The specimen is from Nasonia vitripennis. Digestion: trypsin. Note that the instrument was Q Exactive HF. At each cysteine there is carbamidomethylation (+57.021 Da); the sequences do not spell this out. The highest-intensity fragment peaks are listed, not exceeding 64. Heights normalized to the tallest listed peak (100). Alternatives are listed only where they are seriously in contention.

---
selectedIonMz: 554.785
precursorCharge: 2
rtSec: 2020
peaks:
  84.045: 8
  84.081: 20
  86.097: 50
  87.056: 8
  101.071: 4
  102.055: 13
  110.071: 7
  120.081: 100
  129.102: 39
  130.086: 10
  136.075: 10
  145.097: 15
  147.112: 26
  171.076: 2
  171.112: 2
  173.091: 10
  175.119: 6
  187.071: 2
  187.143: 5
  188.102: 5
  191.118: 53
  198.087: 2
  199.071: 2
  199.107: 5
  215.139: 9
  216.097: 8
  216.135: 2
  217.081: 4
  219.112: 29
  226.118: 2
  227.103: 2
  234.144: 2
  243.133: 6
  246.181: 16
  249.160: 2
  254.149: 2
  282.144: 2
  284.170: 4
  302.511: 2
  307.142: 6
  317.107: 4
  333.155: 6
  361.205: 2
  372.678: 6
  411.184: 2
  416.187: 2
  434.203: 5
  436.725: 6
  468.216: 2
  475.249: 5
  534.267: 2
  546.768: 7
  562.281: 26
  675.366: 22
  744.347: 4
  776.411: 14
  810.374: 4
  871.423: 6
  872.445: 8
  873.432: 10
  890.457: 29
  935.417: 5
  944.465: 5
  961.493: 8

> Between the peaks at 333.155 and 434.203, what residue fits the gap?
A residue mass of 101.048, that of threonine (T), matches the observed gap of 101.048.

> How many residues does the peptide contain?
It contains 10 residues.

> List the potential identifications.
FANTLSNDVK
Probability: 0.99

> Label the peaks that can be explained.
{"84.081": "immonium K-NH3", "86.097": "immonium L/I", "87.056": "immonium N", "120.081": "immonium F", "129.102": "y1-H2O", "130.086": "y1-NH3", "147.112": "y1", "187.143": "int. TL-CO", "188.102": "int. NT-CO", "191.118": "a2", "198.087": "int. NT-H2O", "215.139": "int. TL", "216.097": "int. NT", "219.112": "b2", "246.181": "y2", "317.107": "int. SND", "333.155": "b3", "361.205": "y3", "434.203": "b4", "436.725": "y8-H2O^2", "475.249": "y4", "562.281": "y5", "675.366": "y6", "776.411": "y7", "872.445": "y8-H2O", "873.432": "y8-NH3", "890.457": "y8", "961.493": "y9"}

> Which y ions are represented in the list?
y1, y2, y3, y4, y5, y6, y7, y8 and y9.

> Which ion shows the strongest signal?
The peak at m/z 120.081 is assigned to immonium F, which represents the immonium ion of phenylalanine.

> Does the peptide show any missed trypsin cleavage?
No.